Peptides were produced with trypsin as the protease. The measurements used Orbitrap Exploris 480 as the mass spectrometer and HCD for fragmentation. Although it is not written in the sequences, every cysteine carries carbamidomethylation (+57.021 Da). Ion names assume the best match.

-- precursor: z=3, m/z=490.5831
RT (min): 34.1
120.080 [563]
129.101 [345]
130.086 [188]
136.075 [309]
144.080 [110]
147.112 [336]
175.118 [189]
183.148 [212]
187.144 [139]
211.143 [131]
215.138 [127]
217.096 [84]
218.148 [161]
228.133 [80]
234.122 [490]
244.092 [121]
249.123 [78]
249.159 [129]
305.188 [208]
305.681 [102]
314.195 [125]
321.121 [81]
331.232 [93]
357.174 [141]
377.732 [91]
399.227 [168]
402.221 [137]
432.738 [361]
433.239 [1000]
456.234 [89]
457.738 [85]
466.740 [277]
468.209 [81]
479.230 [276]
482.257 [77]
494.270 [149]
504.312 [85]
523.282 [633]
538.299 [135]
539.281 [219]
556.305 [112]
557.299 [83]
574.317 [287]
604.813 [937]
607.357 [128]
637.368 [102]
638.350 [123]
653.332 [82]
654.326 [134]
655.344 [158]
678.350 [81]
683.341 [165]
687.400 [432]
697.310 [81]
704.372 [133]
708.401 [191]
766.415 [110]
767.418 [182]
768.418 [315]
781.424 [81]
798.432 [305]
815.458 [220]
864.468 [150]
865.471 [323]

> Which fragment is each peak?
mz,ion
175.118,y1
402.221,y6²⁺
466.740,y7²⁺
523.282,y8²⁺
604.813,y9²⁺
678.350,y10²⁺
314.195,y2-NH3
457.738,y7-H2O²⁺
234.122,a2
120.080,immonium F
136.075,immonium Y

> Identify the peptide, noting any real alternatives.
NFYIETEEIRR, probability 0.99